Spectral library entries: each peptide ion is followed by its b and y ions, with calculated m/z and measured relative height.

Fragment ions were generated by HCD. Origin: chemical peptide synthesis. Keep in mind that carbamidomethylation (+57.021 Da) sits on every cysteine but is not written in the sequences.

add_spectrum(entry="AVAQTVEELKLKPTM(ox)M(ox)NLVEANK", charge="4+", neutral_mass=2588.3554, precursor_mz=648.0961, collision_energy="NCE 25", ms2=[(1110.58, 39, "y_19(2+)"), (1060.06, 11, "y_18(2+)"), (1010.53, 30, "y_17(2+)"), (946.01, 13, "y_16(2+)"), (881.48, 15, "y_15(2+)"), (840.11, 18, "y_22(3+)"), (824.94, 15, "y_14(2+)"), (807.09, 1000, "y_21(3+)"), (783.41, 156, "y_20(3+)"), (760.89, 30, "y_13(2+)"), (740.73, 235, "y_19(3+)"), (707.04, 42, "y_18(3+)"), (704.35, 14, "y_12(2+)"), (674.02, 15, "y_17(3+)"), (640.30, 47, "y_11(2+)"), (587.99, 9, "y_15(3+)"), (570.32, 6, "b_6"), (560.30, 23, "y_5"), (461.24, 15, "y_4"), (370.21, 12, "b_4"), (332.19, 15, "y_3"), (261.16, 7, "y_2"), (242.15, 47, "b_3"), (171.11, 295, "b_2"), (147.11, 21, "y_1"), (131.08, 25, "y_2(2+)")])

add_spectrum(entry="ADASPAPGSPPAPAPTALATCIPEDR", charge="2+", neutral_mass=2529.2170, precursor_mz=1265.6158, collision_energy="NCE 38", ms2=[(1776.89, 425, "y_17"), (1679.84, 306, "y_16"), (1582.79, 170, "y_15"), (1511.75, 964, "y_14"), (1414.70, 98, "y_13"), (1343.66, 618, "y_12"), (1246.61, 102, "y_11"), (1145.56, 156, "y_10"), (1074.52, 172, "y_9"), (961.44, 347, "y_8"), (890.40, 290, "y_7"), (888.95, 774, "y_17(2+)"), (789.36, 129, "y_6"), (756.38, 85, "y_14(2+)"), (754.34, 75, "b_9"), (667.30, 42, "b_8"), (629.33, 193, "y_5"), (516.24, 1000, "y_4"), (513.23, 91, "b_6"), (442.19, 187, "b_5"), (345.14, 206, "b_4"), (290.15, 302, "y_2"), (258.11, 43, "b_3"), (187.07, 43, "b_2"), (175.12, 478, "y_1")])

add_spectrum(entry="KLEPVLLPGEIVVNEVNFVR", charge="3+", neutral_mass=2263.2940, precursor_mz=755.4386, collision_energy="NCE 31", ms2=[(1471.79, 36, "y_13"), (1387.86, 21, "b_13"), (1374.74, 23, "y_12"), (1317.72, 11, "y_11"), (1288.79, 129, "b_12"), (1189.72, 404, "b_11"), (1188.67, 58, "y_10"), (1076.64, 791, "b_10"), (1075.59, 359, "y_9"), (976.52, 830, "y_8"), (947.59, 58, "b_9"), (890.57, 9, "b_8"), (877.45, 1000, "y_7"), (815.97, 26, "b_15(2+)"), (793.52, 831, "b_7"), (792.94, 14, "y_14(2+)"), (763.41, 285, "y_6"), (751.45, 8, "b_14(2+)"), (736.40, 62, "y_13(2+)"), (694.43, 19, "b_13(2+)"), (680.43, 234, "b_6"), (644.90, 46, "b_12(2+)"), (634.37, 410, "y_5"), (595.36, 146, "b_11(2+)"), (567.35, 87, "b_5"), (538.82, 151, "b_10(2+)"), (538.30, 5, "y_9(2+)"), (535.30, 305, "y_4"), (488.76, 21, "y_8(2+)"), (474.30, 13, "b_9(2+)"), (468.28, 37, "b_4"), (445.79, 9, "b_8(2+)"), (421.26, 107, "y_3"), (371.23, 96, "b_3"), (340.72, 6, "b_6(2+)"), (274.19, 94, "y_2"), (242.19, 17, "b_2"), (175.12, 168, "y_1")])

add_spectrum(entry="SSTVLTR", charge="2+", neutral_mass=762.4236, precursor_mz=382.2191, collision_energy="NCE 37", ms2=[(676.40, 65, "y_6"), (589.37, 362, "y_5"), (488.32, 551, "y_4"), (389.25, 1000, "y_3"), (276.17, 264, "y_2"), (244.66, 8, "y_4(2+)"), (175.12, 578, "y_1"), (175.07, 115, "b_2")])

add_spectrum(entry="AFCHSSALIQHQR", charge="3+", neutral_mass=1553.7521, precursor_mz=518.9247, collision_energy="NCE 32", ms2=[(1176.62, 7, "y_10"), (1115.53, 22, "b_10"), (1039.56, 175, "y_9"), (987.47, 70, "b_9"), (952.53, 110, "y_8"), (874.39, 427, "b_8"), (865.50, 56, "y_7"), (794.46, 92, "y_6"), (761.30, 366, "b_7"), (742.36, 41, "y_12(2+)"), (690.27, 82, "b_6"), (681.38, 408, "y_5"), (668.83, 307, "y_11(2+)"), (626.80, 8, "b_11(2+)"), (603.23, 57, "b_5"), (588.82, 381, "y_10(2+)"), (568.30, 1000, "y_4"), (520.29, 205, "y_9(2+)"), (516.20, 54, "b_4"), (494.24, 8, "b_9(2+)"), (476.77, 51, "y_8(2+)"), (440.24, 685, "y_3"), (437.70, 25, "b_8(2+)"), (433.25, 35, "y_7(2+)"), (397.74, 51, "y_6(2+)"), (381.16, 26, "b_7(2+)"), (379.14, 60, "b_3"), (345.64, 15, "b_6(2+)"), (341.19, 132, "y_5(2+)"), (303.18, 218, "y_2"), (284.65, 46, "y_4(2+)"), (220.62, 111, "y_3(2+)"), (219.11, 104, "b_2"), (175.12, 156, "y_1")])

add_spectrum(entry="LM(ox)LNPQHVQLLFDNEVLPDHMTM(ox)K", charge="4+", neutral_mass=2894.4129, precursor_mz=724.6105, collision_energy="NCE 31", ms2=[(1330.61, 29, "y_11"), (1303.72, 58, "b_11"), (1204.59, 29, "y_20(2+)"), (1190.64, 79, "b_10"), (1087.53, 101, "y_9"), (1077.55, 65, "b_9"), (1023.51, 54, "y_17(2+)"), (988.46, 314, "y_8"), (973.97, 36, "y_16(2+)"), (949.49, 33, "b_8"), (909.94, 42, "y_15(2+)"), (904.95, 179, "b_15(2+)"), (879.11, 79, "y_22(3+)"), (875.38, 1000, "y_7"), (853.40, 69, "y_14(2+)"), (850.42, 54, "b_7"), (841.41, 91, "y_21(3+)"), (840.43, 79, "b_14(2+)"), (803.40, 156, "y_20(3+)"), (796.86, 73, "y_13(2+)"), (783.41, 109, "b_13(2+)"), (728.36, 17, "y_18(3+)"), (725.90, 143, "b_12(2+)"), (723.32, 53, "y_12(2+)"), (713.37, 43, "b_6"), (665.81, 40, "y_11(2+)"), (663.30, 157, "y_5"), (652.36, 164, "b_11(2+)"), (608.79, 23, "y_10(2+)"), (595.82, 259, "b_10(2+)"), (544.27, 53, "y_9(2+)"), (539.28, 196, "b_9(2+)"), (526.24, 76, "y_4"), (494.73, 210, "y_8(2+)"), (488.25, 174, "b_4"), (475.25, 40, "b_8(2+)"), (438.19, 593, "y_7(2+)"), (425.72, 82, "b_7(2+)"), (406.19, 117, "y_10(3+)"), (395.20, 84, "y_3"), (389.66, 17, "y_6(2+)"), (374.21, 158, "b_3"), (363.18, 48, "y_9(3+)"), (294.15, 50, "y_2"), (261.13, 859, "b_2"), (147.11, 86, "y_1")])

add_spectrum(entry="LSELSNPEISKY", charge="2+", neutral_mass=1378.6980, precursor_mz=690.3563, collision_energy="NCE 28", ms2=[(1266.62, 355, "y_11"), (1179.59, 388, "y_10"), (1070.54, 30, "b_10"), (1050.55, 499, "y_9"), (983.50, 56, "b_9"), (937.46, 1000, "y_8"), (870.42, 104, "b_8"), (850.43, 361, "y_7"), (741.38, 25, "b_7"), (736.39, 942, "y_6"), (644.33, 98, "b_6"), (639.33, 50, "y_5"), (633.81, 26, "y_11(2+)"), (599.82, 10, "b_11(2+)"), (590.30, 33, "y_10(2+)"), (530.28, 56, "b_5"), (525.78, 26, "y_9(2+)"), (510.29, 180, "y_4"), (443.25, 140, "b_4"), (425.72, 9, "y_7(2+)"), (397.21, 483, "y_3"), (368.70, 24, "y_6(2+)"), (330.17, 549, "b_3"), (310.18, 210, "y_2"), (201.12, 341, "b_2"), (182.08, 60, "y_1")])